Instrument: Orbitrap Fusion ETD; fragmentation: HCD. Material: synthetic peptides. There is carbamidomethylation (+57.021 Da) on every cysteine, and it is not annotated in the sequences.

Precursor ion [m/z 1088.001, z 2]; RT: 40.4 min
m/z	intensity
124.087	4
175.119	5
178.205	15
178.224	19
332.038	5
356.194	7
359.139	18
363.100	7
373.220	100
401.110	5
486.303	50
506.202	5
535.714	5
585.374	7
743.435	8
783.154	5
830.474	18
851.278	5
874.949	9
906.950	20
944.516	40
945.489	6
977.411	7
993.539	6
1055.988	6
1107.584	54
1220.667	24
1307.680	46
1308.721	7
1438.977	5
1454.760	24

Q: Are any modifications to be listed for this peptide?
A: Yes; oxidation on M6.

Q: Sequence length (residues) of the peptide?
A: It contains 19 residues.

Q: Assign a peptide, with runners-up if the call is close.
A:
#1 SCDPNM[+15.9949]FSLYNSGTVLPTR (prob. 99%)

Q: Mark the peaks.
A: 175.119 (y1), 373.220 (y3), 486.303 (y4), 585.374 (y5), 743.435 (y7), 830.474 (y8), 944.516 (y9), 1107.584 (y10), 1220.667 (y11), 1307.680 (y12), 1454.760 (y13), 906.950 (y16²⁺), 363.100 (b3), 356.194 (y3-NH3), 874.949 (y16-CH4SO²⁺), 851.278 (b7-NH3), 1055.988 (p-CH4SO²⁺), 359.139 (int. PNM[+15.9949]), 506.202 (int. PNM[+15.9949]F)

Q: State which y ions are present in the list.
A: y1, y3, y4, y5, y7, y8, y9, y10, y11, y12, y13 and y16.

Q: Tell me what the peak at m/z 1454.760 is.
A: That's y13 at m/z 1454.760, in other words the last 13 residues (FSLYNSGTVLPTR), charge 1+.

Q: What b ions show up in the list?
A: b3.